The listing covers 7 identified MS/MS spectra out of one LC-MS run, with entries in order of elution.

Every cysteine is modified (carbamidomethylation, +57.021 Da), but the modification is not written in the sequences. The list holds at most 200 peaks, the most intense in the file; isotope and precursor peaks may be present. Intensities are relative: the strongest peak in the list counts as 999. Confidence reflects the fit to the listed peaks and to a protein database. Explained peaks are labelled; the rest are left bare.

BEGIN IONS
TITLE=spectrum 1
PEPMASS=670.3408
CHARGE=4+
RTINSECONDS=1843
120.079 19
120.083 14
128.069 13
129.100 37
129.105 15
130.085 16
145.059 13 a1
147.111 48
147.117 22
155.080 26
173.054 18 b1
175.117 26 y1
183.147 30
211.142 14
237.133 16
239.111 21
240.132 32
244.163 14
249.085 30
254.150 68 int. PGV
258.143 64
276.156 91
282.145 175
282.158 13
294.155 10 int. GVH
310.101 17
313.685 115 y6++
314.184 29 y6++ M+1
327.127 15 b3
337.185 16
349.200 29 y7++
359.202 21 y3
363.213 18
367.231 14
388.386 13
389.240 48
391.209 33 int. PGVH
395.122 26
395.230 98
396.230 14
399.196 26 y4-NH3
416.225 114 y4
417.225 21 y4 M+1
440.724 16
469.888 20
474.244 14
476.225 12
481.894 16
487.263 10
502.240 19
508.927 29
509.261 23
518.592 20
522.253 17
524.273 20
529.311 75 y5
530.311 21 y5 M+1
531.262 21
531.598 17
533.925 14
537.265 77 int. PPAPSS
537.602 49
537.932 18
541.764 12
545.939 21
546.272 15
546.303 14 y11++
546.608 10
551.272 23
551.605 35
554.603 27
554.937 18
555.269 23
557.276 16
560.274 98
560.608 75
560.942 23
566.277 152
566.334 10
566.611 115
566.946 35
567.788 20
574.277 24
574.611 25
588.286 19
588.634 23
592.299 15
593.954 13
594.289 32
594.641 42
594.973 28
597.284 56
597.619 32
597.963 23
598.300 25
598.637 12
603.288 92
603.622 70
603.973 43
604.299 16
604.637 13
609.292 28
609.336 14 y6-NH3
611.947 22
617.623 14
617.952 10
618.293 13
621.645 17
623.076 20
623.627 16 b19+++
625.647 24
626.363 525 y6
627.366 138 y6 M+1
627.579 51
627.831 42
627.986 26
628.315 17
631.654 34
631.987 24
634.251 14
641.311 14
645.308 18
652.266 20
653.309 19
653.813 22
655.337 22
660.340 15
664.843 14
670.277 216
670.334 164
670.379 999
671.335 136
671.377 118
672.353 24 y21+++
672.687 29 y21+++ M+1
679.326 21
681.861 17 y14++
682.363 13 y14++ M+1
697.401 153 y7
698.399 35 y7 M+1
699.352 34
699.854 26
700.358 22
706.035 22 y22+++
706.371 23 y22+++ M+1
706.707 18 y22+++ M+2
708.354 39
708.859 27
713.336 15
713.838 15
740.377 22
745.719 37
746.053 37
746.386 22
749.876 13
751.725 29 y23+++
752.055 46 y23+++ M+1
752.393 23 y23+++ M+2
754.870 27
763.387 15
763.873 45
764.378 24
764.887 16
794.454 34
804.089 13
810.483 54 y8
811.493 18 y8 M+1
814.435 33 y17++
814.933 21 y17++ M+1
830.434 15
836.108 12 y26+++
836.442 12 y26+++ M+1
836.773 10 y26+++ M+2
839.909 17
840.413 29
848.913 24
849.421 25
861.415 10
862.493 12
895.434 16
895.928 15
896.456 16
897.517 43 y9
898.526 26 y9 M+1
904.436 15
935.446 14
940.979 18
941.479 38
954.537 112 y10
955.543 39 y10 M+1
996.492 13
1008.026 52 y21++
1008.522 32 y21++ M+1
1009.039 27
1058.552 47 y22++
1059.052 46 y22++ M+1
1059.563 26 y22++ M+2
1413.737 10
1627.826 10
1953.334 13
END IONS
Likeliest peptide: (carb)-EPGVHTGSSRPPAPSSHGSLAPLGPSR
Confidence in the match: 99%
Alternatives: none in contention
Cleavages seen: 17 of 26 | Neutral mass: 2677.334 Da | Order taken from the database: P2-G3, G7-R10, P11-A13, P14-S16, P25-S26

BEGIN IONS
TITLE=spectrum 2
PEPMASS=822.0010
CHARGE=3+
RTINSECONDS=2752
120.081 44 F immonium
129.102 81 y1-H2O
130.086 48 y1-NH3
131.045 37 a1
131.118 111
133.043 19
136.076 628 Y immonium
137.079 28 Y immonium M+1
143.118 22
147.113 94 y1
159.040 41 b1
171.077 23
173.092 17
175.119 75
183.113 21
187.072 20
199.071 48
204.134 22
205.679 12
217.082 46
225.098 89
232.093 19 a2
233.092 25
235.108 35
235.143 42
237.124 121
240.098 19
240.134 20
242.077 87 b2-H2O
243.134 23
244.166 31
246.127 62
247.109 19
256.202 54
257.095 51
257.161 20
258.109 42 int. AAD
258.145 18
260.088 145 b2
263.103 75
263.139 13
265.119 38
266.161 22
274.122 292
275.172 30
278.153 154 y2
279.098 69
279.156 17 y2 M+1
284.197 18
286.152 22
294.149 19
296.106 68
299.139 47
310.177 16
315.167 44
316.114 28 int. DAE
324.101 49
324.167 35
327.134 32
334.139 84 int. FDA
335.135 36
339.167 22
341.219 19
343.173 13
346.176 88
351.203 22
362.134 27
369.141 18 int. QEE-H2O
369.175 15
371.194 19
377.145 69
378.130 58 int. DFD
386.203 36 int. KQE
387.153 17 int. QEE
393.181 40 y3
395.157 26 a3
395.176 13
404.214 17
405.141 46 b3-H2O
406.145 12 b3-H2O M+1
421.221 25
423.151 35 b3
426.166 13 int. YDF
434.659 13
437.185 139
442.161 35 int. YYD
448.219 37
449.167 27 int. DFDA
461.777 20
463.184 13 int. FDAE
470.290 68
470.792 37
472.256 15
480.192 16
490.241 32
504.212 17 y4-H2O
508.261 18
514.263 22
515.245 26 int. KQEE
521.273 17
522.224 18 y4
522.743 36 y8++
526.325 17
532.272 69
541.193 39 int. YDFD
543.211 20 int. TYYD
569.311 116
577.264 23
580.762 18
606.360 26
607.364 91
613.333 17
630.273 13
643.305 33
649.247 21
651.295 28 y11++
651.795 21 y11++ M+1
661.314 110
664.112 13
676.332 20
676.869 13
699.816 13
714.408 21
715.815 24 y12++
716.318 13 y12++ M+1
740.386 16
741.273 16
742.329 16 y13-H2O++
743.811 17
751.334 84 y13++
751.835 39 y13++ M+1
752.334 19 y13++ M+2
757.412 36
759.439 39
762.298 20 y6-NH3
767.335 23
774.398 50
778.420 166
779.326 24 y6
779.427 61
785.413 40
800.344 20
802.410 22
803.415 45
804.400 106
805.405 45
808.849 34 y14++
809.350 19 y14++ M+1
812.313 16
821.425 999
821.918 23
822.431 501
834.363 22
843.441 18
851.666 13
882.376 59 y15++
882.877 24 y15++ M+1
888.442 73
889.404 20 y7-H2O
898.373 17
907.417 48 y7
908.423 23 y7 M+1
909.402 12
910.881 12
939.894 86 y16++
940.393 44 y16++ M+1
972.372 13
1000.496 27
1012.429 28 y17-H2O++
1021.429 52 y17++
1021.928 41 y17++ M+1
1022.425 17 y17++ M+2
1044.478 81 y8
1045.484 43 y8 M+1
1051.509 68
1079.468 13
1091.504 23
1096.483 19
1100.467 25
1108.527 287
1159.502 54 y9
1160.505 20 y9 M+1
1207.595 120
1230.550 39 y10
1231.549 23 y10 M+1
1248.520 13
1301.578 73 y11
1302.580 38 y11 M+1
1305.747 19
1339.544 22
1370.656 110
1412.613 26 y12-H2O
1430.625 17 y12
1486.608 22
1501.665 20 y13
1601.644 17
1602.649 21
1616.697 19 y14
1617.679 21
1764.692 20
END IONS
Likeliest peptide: (carb)-DTYYDFDAEAADHKQEEDMK
Confidence in the match: 99%
Alternatives: none in contention
Cleavages seen: 18 of 19 | Neutral mass: 2462.981 Da | Order taken from the database: Q15-E16

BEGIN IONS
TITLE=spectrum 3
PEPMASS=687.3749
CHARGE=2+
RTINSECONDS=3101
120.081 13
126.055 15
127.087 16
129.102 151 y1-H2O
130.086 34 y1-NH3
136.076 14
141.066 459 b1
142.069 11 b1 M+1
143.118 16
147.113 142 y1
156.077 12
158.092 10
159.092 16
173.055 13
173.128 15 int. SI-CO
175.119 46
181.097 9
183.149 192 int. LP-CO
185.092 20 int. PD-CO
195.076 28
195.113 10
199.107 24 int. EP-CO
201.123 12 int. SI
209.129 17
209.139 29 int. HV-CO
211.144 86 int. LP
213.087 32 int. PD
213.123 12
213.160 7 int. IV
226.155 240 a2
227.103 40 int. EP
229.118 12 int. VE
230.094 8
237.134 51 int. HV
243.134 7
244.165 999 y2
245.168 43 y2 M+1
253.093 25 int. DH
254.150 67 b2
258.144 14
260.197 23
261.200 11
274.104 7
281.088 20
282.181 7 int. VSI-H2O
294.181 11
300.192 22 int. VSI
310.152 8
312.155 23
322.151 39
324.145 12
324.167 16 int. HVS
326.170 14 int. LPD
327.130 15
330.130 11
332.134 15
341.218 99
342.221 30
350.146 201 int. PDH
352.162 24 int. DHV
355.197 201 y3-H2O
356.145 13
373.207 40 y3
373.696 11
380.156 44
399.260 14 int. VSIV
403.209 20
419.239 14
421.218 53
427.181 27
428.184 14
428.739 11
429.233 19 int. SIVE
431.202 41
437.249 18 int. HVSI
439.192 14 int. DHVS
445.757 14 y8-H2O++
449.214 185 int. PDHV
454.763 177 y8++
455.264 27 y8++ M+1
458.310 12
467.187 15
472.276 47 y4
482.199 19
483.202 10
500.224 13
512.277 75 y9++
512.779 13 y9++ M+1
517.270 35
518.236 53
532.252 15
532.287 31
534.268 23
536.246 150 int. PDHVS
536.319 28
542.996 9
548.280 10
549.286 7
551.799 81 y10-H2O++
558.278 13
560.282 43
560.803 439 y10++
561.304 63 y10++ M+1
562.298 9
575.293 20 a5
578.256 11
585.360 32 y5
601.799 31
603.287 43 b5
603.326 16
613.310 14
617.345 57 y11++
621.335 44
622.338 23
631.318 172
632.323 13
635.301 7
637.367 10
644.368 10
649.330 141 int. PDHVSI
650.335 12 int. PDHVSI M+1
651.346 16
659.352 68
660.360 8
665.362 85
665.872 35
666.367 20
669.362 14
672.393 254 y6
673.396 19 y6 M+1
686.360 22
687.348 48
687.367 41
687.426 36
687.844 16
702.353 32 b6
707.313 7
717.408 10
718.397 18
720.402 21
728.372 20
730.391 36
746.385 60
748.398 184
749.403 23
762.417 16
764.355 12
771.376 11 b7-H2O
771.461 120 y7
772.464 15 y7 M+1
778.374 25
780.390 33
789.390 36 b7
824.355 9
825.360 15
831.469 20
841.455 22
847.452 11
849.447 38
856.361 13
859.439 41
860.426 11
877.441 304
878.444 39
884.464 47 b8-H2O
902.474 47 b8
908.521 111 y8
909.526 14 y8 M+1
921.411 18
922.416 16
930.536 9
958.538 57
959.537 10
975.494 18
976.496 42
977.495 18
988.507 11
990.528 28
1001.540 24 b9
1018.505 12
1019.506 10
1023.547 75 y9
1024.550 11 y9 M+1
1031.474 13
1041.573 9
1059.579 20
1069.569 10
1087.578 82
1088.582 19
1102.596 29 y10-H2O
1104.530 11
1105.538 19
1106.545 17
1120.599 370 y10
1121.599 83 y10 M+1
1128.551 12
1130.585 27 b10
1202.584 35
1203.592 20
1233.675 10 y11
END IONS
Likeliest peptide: (carb)-PLPDHVSIVEPK
Confidence in the match: 99%
Alternatives: none in contention
Cleavages seen: 11 of 11 | Neutral mass: 1372.735 Da | Order taken from the database: none

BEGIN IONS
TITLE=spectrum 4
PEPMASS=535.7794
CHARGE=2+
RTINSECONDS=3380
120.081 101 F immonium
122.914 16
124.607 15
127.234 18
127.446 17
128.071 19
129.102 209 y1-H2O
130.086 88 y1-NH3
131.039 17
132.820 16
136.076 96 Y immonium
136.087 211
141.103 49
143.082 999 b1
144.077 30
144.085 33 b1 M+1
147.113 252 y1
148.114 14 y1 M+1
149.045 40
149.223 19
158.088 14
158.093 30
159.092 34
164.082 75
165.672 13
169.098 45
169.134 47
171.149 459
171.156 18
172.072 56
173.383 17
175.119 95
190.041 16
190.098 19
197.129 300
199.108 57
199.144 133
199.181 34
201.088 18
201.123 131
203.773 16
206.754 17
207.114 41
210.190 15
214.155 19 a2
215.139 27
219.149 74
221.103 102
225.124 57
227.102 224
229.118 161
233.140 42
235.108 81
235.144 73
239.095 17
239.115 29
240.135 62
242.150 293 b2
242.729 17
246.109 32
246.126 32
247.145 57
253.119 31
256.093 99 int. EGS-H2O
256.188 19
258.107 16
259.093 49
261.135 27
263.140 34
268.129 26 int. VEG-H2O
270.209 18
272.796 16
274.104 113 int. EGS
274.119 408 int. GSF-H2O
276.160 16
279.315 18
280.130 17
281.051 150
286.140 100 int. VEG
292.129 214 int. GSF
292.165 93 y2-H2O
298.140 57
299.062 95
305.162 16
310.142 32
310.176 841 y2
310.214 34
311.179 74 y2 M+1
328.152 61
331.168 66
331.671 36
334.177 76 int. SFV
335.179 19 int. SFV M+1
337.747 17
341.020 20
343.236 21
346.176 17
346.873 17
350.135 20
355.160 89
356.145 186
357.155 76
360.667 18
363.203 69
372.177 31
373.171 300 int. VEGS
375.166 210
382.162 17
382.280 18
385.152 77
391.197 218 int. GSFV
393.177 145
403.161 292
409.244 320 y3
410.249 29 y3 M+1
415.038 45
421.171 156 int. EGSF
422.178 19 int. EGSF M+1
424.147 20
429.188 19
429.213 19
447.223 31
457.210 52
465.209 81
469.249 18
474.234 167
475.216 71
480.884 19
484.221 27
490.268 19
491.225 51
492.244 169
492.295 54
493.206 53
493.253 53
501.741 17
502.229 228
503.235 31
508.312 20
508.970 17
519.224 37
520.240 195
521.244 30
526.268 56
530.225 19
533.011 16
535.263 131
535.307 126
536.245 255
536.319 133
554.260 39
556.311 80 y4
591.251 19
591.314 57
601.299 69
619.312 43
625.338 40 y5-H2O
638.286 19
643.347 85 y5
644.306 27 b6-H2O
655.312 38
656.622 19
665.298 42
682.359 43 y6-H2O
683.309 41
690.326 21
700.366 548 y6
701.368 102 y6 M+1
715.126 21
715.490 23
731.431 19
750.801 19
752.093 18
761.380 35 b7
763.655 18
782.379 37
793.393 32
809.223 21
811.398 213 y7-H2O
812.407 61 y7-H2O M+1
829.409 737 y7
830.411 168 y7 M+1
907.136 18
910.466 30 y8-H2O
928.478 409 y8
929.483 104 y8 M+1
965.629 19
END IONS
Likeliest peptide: (carb)-VVEGSFVYK
Confidence in the match: 99%
Alternatives: none in contention
Cleavages seen: 8 of 8 | Neutral mass: 1069.544 Da | Order taken from the database: none

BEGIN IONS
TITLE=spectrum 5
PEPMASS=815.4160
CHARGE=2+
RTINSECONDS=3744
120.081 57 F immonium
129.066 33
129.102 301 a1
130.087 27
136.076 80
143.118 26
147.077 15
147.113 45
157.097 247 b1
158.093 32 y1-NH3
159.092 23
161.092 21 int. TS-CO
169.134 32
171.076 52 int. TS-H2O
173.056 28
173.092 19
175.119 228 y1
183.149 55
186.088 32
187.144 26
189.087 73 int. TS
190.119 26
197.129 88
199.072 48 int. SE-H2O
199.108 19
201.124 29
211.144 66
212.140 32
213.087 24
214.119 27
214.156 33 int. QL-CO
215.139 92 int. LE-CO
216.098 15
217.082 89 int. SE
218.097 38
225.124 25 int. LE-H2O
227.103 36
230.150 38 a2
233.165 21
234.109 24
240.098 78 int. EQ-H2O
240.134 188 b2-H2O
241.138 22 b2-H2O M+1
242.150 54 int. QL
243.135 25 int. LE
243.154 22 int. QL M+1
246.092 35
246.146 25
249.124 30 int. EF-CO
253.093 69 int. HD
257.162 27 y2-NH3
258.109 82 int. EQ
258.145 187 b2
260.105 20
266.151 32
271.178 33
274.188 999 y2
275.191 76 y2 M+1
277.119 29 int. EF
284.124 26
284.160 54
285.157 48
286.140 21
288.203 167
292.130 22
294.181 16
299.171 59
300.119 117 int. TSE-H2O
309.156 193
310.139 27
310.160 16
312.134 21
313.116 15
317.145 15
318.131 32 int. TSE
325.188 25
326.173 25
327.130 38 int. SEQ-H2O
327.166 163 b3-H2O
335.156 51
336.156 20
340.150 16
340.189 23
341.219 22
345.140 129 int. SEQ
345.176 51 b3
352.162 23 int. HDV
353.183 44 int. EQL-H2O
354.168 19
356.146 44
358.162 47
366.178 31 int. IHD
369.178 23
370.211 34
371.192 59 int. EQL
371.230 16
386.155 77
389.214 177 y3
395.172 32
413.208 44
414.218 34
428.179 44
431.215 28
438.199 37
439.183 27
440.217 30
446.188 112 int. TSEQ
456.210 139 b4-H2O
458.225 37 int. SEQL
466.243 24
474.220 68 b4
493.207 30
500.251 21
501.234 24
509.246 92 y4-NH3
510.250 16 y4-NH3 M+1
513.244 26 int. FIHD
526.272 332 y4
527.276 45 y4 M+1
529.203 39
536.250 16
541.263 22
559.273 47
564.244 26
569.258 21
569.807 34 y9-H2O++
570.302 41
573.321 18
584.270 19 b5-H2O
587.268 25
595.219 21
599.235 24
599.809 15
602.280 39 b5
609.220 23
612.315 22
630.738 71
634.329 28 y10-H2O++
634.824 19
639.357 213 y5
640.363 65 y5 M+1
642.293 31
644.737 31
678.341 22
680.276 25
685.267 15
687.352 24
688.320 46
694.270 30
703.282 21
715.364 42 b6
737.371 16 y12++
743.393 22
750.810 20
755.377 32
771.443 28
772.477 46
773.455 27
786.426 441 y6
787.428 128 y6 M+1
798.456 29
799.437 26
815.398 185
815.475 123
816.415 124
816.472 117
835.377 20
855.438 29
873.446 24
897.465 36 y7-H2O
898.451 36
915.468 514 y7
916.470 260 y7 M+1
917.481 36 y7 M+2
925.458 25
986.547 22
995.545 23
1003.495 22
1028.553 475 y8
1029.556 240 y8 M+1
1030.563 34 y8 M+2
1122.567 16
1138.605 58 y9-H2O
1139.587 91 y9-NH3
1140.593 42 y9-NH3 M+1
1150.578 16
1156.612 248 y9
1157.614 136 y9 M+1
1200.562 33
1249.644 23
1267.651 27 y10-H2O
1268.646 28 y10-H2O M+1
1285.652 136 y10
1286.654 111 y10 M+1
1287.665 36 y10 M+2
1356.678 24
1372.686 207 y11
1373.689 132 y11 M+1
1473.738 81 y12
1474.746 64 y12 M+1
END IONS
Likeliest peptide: (carb)-LTSEQLEFIHDVR
Confidence in the match: 99%
Alternatives: none in contention
Cleavages seen: 12 of 12 | Neutral mass: 1628.817 Da | Order taken from the database: none

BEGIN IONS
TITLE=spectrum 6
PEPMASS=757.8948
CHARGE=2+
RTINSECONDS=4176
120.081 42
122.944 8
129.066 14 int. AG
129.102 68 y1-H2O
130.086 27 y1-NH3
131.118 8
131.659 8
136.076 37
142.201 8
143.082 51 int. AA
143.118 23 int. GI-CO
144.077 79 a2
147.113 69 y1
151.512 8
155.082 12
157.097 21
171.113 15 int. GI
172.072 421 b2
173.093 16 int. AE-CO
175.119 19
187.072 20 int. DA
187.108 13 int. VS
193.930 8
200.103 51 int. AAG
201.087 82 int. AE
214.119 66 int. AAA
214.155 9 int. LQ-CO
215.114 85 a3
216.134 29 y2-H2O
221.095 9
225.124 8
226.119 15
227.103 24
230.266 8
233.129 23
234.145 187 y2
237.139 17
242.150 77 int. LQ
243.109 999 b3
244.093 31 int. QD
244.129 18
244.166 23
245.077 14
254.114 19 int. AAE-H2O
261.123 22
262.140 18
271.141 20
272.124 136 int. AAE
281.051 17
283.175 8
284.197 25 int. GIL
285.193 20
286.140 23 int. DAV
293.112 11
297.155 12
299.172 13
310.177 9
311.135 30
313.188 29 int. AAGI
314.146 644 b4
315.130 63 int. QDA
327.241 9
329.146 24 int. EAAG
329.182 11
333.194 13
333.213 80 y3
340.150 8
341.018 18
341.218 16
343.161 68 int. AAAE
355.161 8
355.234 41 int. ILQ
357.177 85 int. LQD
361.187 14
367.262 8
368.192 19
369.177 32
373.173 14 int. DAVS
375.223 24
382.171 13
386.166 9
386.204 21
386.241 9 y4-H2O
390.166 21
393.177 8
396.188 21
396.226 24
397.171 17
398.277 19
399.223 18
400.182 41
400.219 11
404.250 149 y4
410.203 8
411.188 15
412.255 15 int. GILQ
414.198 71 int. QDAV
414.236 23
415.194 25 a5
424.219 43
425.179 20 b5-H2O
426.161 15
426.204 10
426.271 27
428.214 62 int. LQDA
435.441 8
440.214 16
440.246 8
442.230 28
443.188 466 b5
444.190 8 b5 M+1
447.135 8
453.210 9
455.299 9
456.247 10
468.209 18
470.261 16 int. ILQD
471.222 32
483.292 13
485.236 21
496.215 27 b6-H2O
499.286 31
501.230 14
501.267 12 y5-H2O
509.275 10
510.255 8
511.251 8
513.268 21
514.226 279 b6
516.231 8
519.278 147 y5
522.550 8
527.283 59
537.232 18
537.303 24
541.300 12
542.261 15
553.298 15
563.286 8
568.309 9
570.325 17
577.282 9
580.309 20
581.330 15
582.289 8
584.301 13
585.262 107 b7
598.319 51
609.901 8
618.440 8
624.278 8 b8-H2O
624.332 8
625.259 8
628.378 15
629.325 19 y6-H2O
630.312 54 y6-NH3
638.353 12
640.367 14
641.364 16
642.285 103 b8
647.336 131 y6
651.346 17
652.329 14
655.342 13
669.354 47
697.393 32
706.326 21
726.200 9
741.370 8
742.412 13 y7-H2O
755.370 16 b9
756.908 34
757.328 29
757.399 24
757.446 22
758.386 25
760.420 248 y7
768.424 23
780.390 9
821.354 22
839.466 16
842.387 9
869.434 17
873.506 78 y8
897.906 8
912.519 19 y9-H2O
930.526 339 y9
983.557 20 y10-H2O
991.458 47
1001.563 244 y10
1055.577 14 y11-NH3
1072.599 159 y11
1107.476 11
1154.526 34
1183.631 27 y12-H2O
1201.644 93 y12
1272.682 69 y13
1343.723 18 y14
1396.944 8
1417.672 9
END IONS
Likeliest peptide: (carb)-GAAAEAAGILQDAVSK
Confidence in the match: 99%
Alternatives: none in contention
Cleavages seen: 14 of 15 | Neutral mass: 1513.775 Da | Order taken from the database: G1-A2

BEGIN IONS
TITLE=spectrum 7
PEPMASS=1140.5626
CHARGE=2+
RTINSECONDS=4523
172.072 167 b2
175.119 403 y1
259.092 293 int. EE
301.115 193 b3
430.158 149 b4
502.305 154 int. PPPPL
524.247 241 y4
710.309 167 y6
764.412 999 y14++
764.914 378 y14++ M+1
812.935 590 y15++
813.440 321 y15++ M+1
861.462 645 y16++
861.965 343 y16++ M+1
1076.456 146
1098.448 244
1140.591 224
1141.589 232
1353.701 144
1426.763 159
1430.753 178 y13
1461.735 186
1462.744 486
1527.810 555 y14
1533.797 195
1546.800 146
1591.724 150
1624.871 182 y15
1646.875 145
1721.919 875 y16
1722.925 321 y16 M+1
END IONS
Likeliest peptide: (carb)-GAEEEPPPPLQAVLVADSFDR
Confidence in the match: 99%
Alternatives: none in contention
Cleavages seen: 10 of 20 | Neutral mass: 2279.111 Da | Order taken from the database: G1-A2, P9-V15, A16-D17, S18-D20

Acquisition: The material is from Homo sapiens. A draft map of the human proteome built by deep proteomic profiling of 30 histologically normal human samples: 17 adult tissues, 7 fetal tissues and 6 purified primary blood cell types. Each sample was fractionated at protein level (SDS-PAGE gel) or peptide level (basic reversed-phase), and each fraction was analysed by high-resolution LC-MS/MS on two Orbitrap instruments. Protease used: trypsin. How were the ions fragmented? By HCD.